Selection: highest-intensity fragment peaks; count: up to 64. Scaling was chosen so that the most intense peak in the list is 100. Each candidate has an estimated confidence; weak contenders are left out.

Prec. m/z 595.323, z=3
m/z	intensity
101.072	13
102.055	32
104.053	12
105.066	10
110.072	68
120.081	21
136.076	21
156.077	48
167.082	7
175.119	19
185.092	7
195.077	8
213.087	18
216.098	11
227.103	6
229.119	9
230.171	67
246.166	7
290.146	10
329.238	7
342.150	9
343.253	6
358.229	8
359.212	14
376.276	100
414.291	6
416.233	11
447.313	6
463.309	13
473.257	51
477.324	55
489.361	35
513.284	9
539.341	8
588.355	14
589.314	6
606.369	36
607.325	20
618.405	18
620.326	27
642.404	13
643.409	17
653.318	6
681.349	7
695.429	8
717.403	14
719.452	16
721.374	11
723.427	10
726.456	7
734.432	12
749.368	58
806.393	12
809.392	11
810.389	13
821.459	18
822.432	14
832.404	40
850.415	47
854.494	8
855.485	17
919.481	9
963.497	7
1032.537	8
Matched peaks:
y1 +K[+229.1629] 376.276
y2 +T 477.324
y3 +E 606.369
y4 +Q 734.432
y5 +S 821.459
b1 +[+229.1629]-Q 358.229
b2 +D 473.257
b3 +F 620.326
b4 +E 749.368
b5 +T 850.415
b6 +L 963.497
y3-H2O 588.355
y4-NH3 717.403
b5-H2O 832.404
a4 721.374
prec-H2O+++ 589.314
internal-SQ 216.098
immonium Q 101.072
immonium E 102.055
immonium F 120.081
cleaved tag 230.171
Matches:
1) [+229.1629]-QDFETLSQETK[+229.1629] [high]
Mods: a TMT 6/10/11-plex tag on the N-terminus and a TMT 6/10/11-plex tag on K11; Monoisotopic mass: 1782.9405 Da; Share of listed intensity explained: 52%; Bond coverage: 10 of 10; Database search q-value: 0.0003; Protein match: Early endosome antigen 1 (EEA1, Q15075); Protein's organism: Homo sapiens; Observed mass: 1782.947 Da; Residues whose order the peaks leave open: none

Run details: The origin of the sample is Homo sapiens. The peptides come from proteins digested with trypsin. For these measurements the instrument was Q Exactive and fragmentation was done by HCD.